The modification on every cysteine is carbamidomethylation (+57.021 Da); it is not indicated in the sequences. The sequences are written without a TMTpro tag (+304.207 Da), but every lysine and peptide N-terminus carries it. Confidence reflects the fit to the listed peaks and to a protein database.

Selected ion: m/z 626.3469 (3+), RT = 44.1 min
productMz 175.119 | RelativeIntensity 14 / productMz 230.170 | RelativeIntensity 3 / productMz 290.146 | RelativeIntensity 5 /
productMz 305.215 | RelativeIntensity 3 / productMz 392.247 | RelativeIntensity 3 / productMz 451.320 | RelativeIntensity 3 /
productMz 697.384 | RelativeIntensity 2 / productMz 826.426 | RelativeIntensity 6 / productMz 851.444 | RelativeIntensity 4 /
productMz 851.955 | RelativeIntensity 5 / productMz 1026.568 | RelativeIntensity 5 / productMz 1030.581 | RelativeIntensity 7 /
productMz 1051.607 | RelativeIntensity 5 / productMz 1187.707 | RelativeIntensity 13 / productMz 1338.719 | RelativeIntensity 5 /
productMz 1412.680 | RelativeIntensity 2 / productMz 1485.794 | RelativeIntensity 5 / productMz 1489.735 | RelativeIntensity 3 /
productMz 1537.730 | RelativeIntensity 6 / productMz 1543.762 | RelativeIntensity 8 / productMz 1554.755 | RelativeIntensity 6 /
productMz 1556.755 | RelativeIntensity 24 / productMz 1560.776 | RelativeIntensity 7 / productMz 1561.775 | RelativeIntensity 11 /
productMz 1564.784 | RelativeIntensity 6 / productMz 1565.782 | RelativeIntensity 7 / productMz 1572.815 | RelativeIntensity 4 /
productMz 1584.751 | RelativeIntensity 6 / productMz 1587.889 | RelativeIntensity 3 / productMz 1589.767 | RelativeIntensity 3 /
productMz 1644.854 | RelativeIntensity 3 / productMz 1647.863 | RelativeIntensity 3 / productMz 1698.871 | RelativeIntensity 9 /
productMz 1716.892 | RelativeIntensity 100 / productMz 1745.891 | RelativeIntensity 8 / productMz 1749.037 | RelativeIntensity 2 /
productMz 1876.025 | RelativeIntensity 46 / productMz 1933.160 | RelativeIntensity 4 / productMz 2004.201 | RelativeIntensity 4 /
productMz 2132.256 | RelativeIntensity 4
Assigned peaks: 175.119 (y1) | 826.426 (b5) | 1051.607 (y6) | 290.146 (y2) | 1338.719 (y9) | 1485.794 (y10) | 851.955 (b10++) | 392.247 (b1) | 305.215 (intact tag) | 1587.889 (b9) | 697.384 (b4)
Possible identities:
- SFGTELSKEDR	fairly confident
Formula: C69[13C]14H135N17[15N]4O27
Calculated mass: 1876.0187 Da
Error: +0.1 ppm
Cleavages seen: 6 of 10
Observed mass: 1876.019 Da
Peptide ends: one end was not made by the enzyme
Residues whose order the peaks leave open: G3-T4, L6-E9

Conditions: Material from Rattus norvegicus was analysed. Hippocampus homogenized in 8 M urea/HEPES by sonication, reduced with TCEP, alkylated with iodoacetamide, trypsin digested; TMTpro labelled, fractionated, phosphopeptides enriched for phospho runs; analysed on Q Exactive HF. Conditions of this sample: material: hippocampus; time: aged (70 weeks old at start); tmt mix: ethanol gavage and water gavage rats; fraction: 2. Digestion: trypsin. Data acquired on Q Exactive HF.